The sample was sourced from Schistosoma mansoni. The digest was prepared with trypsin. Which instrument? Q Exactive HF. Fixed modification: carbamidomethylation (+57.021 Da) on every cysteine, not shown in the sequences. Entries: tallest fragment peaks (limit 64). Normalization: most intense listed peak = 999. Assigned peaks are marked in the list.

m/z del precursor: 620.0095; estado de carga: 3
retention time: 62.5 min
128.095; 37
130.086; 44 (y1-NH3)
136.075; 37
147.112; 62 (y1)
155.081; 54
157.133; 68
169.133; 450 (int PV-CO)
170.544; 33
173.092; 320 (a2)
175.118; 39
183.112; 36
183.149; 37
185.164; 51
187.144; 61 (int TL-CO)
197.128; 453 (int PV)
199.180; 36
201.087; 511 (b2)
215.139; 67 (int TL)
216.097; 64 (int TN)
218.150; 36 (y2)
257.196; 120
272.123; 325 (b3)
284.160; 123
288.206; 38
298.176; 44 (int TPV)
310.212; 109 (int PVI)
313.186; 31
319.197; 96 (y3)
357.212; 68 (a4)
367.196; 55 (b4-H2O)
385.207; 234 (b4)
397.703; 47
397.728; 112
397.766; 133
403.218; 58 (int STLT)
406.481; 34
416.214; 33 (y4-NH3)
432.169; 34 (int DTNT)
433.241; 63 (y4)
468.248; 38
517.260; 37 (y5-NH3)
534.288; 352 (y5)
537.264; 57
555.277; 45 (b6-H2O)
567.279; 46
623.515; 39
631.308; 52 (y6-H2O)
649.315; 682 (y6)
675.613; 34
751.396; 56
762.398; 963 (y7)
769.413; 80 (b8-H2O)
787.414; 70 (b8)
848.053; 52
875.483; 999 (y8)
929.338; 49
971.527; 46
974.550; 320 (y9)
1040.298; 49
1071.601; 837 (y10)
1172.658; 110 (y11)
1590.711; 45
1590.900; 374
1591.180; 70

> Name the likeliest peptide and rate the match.
AEAISTLTPVILDTNTAK
Est. probability: 0.99

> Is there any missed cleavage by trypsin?
No.

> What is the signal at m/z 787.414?
m/z 787.414, ion b8, the first 8 residues (AEAISTLT), charge 1+.

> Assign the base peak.
The peak at m/z 875.483 is y8: the last 8 residues (ILDTNTAK), charge 1+.

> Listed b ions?
b2, b3, b4 and b8.